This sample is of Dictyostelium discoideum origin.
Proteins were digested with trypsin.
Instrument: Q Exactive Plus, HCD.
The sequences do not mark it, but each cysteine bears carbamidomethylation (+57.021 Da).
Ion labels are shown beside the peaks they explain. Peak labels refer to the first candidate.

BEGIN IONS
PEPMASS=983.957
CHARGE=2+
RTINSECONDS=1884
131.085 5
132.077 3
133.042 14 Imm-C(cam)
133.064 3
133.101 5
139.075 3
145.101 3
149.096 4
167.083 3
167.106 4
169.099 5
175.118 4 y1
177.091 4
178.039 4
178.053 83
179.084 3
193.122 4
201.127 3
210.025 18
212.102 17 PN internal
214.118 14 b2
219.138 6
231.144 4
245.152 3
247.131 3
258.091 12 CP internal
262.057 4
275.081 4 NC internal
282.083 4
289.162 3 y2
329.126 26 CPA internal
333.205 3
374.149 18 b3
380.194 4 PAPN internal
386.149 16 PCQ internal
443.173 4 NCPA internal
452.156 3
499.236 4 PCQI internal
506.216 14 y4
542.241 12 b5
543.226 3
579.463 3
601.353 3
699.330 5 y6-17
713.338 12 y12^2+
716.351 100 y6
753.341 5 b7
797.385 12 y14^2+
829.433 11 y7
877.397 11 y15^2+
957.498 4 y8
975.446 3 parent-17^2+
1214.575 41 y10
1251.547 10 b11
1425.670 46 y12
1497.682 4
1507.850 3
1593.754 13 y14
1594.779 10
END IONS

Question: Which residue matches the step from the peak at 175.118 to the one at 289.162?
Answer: The gap is 114.044, which matches asparagine (N), residue mass 114.043.

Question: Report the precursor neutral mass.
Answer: Taking the proton mass 1.00728 off the m/z and then multiplying by 2 gives 1965.899 Da.

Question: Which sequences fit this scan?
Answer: VNCPAPNPCQIPLGCNR
Confidence: 0.99

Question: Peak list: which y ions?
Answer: y1, y2, y4, y6, y7, y8, y10, y12, y14 and y15.

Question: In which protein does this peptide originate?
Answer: Uncharacterized protein (DDB_G0270368, Q55BT6), residues 100 to 116 (other genes whose proteins hold it: 1).

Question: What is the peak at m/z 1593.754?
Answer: At m/z 1593.754: y14, corresponding to the last 14 residues (PAPNPCQIPLGCNR), charge 1+.